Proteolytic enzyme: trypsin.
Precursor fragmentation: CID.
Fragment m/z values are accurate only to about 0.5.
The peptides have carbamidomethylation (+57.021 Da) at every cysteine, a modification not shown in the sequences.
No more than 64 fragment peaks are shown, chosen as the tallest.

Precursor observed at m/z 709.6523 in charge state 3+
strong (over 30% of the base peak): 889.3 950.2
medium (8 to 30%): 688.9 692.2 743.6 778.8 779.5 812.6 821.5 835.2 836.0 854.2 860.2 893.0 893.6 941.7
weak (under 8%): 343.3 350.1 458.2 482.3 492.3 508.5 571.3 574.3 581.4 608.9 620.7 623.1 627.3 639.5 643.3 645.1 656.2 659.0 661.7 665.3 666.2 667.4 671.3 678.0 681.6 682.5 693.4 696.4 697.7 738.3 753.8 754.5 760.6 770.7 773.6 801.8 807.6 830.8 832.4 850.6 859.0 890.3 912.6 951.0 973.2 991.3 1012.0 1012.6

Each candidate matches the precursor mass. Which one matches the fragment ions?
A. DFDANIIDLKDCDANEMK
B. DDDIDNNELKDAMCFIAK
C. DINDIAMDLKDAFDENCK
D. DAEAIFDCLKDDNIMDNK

C, that is, DINDIAMDLKDAFDENCK.

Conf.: secure
Peak annotations: 950.2 = y16^2, 778.8 = y13^2, 743.6 = y12^2, 854.2 = b15^2, 835.2 = y14^2, 893.0 = y15^2, 812.6 = y6, 458.2 = b4, 665.3 = y5, 571.3 = b5